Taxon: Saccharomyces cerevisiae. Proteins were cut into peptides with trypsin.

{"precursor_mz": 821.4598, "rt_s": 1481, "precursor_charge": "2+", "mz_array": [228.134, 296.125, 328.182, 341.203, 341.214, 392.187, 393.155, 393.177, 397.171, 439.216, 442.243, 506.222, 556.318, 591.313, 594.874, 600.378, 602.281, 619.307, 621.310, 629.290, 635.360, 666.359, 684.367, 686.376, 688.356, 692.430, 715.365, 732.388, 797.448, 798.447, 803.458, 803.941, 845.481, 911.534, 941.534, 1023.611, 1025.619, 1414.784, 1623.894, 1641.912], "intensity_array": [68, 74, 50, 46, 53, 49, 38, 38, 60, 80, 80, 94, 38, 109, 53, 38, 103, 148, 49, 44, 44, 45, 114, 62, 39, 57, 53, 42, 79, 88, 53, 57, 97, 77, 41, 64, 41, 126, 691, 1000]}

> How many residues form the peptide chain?
14 residues in total.

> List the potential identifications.
QVIDYILLELSAHK - secure, 99%

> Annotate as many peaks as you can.
m/z 1641.912: p
m/z 619.307: b5
m/z 1414.784: y12
m/z 684.367: y6
m/z 591.313: a5
m/z 602.281: b5-17
m/z 845.481: b7
m/z 442.243: y4
m/z 439.216: b4-17
m/z 797.448: y7
m/z 228.134: b2
m/z 1023.611: y9
m/z 715.365: b6-17
m/z 341.214: b3
m/z 328.182: internal VID
m/z 666.359: y6-18
m/z 732.388: b6
m/z 941.534: b8-17

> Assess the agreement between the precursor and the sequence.
With a calculated m/z of 821.4642, the error comes to -5.3 ppm.